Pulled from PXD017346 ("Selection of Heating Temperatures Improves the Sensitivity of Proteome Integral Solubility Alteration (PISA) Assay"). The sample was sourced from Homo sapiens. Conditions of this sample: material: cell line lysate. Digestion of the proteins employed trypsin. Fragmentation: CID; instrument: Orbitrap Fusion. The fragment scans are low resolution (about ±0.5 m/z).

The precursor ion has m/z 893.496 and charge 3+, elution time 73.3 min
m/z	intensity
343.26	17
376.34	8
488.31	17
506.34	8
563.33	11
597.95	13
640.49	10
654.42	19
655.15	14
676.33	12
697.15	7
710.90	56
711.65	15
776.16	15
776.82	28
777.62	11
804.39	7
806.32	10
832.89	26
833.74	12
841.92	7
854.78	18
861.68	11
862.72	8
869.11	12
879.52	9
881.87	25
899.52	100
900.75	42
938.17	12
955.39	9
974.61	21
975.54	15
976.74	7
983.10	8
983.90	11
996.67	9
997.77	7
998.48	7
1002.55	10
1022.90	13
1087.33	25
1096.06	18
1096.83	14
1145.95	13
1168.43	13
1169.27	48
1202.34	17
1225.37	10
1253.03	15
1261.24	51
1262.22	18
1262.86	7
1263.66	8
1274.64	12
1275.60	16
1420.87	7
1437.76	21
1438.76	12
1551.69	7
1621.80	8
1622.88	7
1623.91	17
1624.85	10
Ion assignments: y8 899.52; y20++ or b18-H2O++ 1087.33; b7 974.61; b18++ 1096.06; b1 343.26; b20++ 1202.34; y4 488.31; b7 M+1 975.54; b21++ 1253.03; y21++ 1168.43; b19++ 1145.95; b4 676.33; y17++ 938.17; b3 563.33; b6 861.68; b6 M+1 862.72; b2 506.34; y11-NH3 1263.66; y12++ 697.15
Top hit: (tmt)-LYGIQGIPTLIMLDPQGEVITR, carrying a sodium ion in place of a proton (+21.982 Da) at an undetermined site, fairly high
Protein match: Nucleoredoxin (NXN, Q6DKJ4)
Organism: Homo sapiens